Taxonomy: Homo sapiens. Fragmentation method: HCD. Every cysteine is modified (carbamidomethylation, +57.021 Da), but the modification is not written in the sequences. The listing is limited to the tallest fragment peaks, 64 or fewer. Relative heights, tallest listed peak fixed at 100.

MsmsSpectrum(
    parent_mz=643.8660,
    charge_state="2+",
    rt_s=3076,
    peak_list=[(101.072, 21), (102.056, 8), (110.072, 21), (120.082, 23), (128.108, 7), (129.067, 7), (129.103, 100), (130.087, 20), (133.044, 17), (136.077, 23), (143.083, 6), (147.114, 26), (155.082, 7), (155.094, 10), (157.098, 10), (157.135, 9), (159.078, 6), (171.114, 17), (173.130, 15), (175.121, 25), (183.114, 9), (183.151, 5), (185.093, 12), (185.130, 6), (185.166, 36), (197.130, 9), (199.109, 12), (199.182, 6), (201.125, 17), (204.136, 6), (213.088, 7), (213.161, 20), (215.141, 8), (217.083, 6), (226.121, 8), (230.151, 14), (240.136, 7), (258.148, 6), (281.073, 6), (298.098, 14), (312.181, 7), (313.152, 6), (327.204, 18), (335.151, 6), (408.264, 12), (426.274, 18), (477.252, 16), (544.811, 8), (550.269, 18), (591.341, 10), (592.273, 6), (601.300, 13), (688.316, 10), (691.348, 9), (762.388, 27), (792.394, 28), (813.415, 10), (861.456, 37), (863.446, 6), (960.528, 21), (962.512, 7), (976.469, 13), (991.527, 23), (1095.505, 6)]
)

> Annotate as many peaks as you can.
147.114  y1+ +K
477.252  y4+ +CGI
592.273  y5+ +D
691.348  y6+ +V
762.388  y7+ +A
861.456  y8+ +V
960.528  y9+ +V
544.811  y10++ +K
199.109  b2+ +PT
327.204  b3+ +K
426.274  b4+ +V
129.103  y1-H2O+
130.087  y1-NH3+
408.264  b4-H2O+
171.114  a2+
133.044  immonium C(cam)

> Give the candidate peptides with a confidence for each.
1) PTKVVAVDCGIK [99%]

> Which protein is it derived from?
Carbamoyl-phosphate synthase [ammonia], mitochondrial (CPS1, P31327), residues 217 to 228.

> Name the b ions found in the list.
b2, b3 and b4.

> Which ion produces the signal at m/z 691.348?
The signal at m/z 691.348 is annotated y6+: the last 6 residues (VDCGIK), charge 1+.

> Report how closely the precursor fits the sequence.
A theoretical m/z of 643.8605 puts the error at +8.6 ppm.